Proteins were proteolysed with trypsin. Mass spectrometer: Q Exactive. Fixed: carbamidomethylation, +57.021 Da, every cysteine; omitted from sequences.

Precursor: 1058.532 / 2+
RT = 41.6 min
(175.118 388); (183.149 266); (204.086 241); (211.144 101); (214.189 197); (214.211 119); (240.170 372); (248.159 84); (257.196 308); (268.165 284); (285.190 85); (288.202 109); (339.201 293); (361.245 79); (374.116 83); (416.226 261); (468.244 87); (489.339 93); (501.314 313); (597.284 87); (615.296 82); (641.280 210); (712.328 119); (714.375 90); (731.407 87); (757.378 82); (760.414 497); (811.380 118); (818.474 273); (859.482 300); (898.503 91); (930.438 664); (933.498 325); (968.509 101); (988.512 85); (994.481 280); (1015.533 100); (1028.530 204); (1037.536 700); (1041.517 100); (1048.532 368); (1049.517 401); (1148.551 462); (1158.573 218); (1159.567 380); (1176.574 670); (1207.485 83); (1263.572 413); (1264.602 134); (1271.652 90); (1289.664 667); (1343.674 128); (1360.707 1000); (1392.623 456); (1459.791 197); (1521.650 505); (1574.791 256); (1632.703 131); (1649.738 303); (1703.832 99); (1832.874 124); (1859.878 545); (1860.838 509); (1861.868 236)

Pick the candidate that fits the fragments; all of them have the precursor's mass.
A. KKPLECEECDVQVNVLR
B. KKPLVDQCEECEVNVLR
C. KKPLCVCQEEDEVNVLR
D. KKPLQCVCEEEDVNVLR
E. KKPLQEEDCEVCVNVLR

E = KKPLQEEDCEVCVNVLR. Per candidate, the matched b and y ions number 8 for A, 8 for B, 8 for C, 9 for D and 16 for E.

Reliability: 0.99
Fragment matches: y1+ at 175.12 | b2-NH3+ at 240.17 | b2+ at 257.20 | y2+ at 288.20 | int. PLQ at 339.20 | int. EED at 374.12 | int. PLQE at 468.24 | y4+ at 501.31 | int. PLQEE at 597.28 | y6+ at 760.41 | y7+ at 859.48 | y15++ at 930.44 | b8+ at 968.51 | y8+ at 988.51 | y16++ at 994.48 | precursor-H2O++ at 1049.52 | y9+ at 1148.55 | y10+ at 1263.57 | y11+ at 1392.62 | y12+ at 1521.65 | y13-NH3+ at 1632.70 | y13+ at 1649.74 | y15+ at 1859.88